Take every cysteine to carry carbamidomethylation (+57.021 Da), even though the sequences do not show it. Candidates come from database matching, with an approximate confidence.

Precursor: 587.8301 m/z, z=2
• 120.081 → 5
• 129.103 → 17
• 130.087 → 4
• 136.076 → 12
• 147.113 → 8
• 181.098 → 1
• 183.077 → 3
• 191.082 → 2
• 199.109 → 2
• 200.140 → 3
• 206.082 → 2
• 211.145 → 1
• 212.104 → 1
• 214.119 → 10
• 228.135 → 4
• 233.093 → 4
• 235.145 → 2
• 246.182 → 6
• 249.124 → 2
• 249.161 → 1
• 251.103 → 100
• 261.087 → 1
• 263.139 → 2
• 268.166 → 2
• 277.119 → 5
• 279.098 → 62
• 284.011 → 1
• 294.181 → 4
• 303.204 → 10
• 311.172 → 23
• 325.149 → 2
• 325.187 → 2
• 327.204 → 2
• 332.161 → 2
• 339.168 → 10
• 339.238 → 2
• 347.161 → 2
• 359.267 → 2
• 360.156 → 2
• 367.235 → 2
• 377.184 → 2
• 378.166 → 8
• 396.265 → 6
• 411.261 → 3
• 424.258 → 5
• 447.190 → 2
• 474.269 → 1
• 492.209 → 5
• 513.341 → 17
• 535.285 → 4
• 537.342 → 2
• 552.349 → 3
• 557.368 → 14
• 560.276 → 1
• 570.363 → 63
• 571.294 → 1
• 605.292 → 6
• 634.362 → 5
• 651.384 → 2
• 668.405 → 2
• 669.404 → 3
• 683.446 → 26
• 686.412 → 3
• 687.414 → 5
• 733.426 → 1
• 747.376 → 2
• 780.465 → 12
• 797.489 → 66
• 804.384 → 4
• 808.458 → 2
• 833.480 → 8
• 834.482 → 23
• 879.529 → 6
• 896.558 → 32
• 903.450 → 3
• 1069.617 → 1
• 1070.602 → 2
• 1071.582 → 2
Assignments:
- y1-H2O, 129.10
- y1-NH3, 130.09
- imm. Y, 136.08
- y1, 147.11
- int NL-CO, 200.14
- int PL, 211.15
- int VN, 214.12
- int NL, 228.14
- int YV-CO, 235.15
- y2, 246.18
- a2, 251.10
- b2-H2O, 261.09
- int YV, 263.14
- int LGP, 268.17
- b2, 279.10
- y3, 303.20
- int GPLG, 325.19
- int VNL, 327.20
- b3-H2O, 360.16
- int PLGV, 367.24
- int YVN, 377.18
- b3, 378.17
- b4, 492.21
- y5, 513.34
- y6, 570.36
- b5, 605.29
- y7, 683.45
- y8-NH3, 780.47
- y8, 797.49
- y9-NH3, 879.53
- y9, 896.56
Peptide candidates:
  DYVNLGPLGVK (confidence 99%)
Error: +5.3 ppm
Share of listed intensity explained: 73%
From protein: Coiled-coil domain-containing protein 83 (CCDC83, Q8IWF9)
Protein positions: 361-371
Stretches of unproven order: D1-Y2, P7-L8

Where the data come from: Sample from Homo sapiens. The digest was prepared with trypsin. Note that fragmentation was by HCD.